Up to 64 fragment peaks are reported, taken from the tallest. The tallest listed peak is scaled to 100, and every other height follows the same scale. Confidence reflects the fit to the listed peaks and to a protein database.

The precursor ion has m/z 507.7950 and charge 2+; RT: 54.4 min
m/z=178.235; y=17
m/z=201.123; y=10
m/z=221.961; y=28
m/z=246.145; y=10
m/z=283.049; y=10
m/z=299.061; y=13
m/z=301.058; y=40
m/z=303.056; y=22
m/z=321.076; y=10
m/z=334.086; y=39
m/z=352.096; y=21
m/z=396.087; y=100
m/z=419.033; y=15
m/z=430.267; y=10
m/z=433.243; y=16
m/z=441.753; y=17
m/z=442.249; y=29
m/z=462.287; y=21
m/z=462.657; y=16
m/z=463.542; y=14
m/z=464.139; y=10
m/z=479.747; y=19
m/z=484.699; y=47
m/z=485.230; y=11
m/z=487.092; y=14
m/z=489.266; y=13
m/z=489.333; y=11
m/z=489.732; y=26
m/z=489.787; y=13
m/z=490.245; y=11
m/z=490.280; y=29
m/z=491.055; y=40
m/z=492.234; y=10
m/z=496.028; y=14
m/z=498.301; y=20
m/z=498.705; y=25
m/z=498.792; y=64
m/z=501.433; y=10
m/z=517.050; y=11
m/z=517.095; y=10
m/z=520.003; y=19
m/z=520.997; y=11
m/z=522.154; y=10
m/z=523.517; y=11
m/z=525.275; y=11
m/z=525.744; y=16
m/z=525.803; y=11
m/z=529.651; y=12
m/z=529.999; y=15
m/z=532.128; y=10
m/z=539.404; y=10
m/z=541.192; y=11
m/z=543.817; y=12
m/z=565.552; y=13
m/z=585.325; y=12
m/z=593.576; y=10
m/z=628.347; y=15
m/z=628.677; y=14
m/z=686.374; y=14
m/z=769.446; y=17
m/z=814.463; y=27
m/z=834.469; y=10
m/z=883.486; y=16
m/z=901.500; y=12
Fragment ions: 201.123 [b2], 246.145 [y2], 430.267 [b4], 433.243 [b8-H2O^2+], 442.249 [b8^2+], 498.792 [precursor-H2O^2+], 585.325 [y5], 686.374 [y6], 769.446 [b7], 814.463 [y7], 883.486 [b8], 901.500 [y8]
Top candidate: LSKTPELNL (99%)
Calculated mass: 1013.5757 Da
Precursor mass error: -0.3 ppm
Backbone bonds with an ion: 6 of 8
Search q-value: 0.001
Neutral mass: 1013.575 Da

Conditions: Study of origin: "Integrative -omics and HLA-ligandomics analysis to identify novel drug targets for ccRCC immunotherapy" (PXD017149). Organism of origin: Homo sapiens. Recorded for this sample: material: kidney tumor tissue; clinical group: clear cell renal cell carcinoma. The peptides were measured without protease digestion. Measured on LTQ Orbitrap (CID).